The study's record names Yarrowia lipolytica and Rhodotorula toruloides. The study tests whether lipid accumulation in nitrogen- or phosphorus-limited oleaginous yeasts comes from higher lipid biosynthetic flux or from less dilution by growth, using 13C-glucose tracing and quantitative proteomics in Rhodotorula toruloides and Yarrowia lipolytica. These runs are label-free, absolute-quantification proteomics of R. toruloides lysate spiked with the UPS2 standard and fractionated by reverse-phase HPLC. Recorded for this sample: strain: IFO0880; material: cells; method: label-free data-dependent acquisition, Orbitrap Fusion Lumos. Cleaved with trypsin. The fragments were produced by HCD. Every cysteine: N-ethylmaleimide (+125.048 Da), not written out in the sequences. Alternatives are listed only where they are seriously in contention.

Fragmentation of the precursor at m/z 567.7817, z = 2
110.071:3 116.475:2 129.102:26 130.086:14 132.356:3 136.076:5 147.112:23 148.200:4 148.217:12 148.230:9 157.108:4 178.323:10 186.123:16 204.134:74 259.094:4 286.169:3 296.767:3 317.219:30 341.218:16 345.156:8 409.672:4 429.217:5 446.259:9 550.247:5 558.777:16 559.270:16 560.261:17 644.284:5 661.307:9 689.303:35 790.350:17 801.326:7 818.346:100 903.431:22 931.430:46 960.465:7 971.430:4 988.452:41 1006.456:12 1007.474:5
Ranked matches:
* RGSAGMEELGK, 0.99
Modified residues: none; Molecular formula: C45H79N15O17S; Monoisotopic mass: 1133.5499 Da; Backbone bonds with an ion: 6 of 10; Residues whose order the peaks leave open: R1-G5
Matched peaks:
y_1 +K 147.112
y_2 +G 204.134
y_3 +L 317.219
y_4 +E 446.259
b_5 429.217
b_6 +M 560.261
b_7 +E 689.303
b_7^2+ 345.156
b_8 +E 818.346
b_8^2+ 409.672
b_9 +L 931.430
b_10 +G 988.452
y_1-H2O 129.102
y_1-NH3 130.086
y_2-H2O 186.123
y_9-H2O 903.431
b_8-NH3 801.326
b_10-NH3 971.430
a_7 661.307
a_8 790.350
precursor-H2O^2+ 558.777
precursor-NH3^2+ 559.270
int(EE) 259.094